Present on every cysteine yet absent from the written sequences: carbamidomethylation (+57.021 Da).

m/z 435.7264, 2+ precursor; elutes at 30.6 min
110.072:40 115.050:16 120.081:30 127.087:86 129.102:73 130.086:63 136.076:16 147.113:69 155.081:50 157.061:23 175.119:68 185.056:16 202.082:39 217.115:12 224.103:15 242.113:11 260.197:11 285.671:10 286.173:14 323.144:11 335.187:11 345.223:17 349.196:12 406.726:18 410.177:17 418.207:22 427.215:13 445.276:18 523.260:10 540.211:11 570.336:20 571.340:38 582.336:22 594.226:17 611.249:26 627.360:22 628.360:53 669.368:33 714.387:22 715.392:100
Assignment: SNSHNALK (very strong, 99%)
Formula: C35H59N13O13
Monoisotopic mass: 869.4355 Da
Explained intensity: 42%
Backbone bonds with an ion: 6 of 7
Protein's organism: Homo sapiens
Residues the ladder does not order: S1-N2
Matched peaks: 147.113: y1, 260.197: y2, 445.276: y4, 582.336: y5, 669.368: y6, 335.187: y6(2+), 202.082: b2, 540.211: b5, 611.249: b6, 129.102: y1-H2O, 130.086: y1-NH3, 185.056: b2-NH3, 594.226: b6-NH3, 427.215: precursor-NH3(2+), 323.144: internal HNA, 410.177: internal SHNA, 110.072: immonium H

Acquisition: The material is from Homo sapiens. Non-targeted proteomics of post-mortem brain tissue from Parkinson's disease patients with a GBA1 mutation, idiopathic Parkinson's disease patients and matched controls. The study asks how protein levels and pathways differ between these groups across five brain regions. Sample details: material: brain tissue; clinical group: control. Digest: trypsin. MS instrument: Q Exactive HF | fragmentation: HCD.